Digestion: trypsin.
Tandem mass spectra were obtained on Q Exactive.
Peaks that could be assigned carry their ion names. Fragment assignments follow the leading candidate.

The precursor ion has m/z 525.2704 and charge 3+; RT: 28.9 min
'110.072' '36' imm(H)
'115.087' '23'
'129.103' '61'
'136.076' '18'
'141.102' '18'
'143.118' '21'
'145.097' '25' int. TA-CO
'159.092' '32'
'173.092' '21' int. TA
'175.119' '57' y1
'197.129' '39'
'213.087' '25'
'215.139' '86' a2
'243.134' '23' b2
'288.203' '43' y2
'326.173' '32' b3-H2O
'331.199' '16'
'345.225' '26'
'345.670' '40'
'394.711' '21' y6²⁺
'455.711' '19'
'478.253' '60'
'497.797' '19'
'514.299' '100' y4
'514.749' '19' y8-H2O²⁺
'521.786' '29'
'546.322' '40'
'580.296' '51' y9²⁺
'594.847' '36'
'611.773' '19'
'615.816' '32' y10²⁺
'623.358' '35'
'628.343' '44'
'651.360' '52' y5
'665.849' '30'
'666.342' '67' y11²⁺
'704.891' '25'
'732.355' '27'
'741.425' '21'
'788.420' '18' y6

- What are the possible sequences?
  1. ELTALEEHHPELR 0.99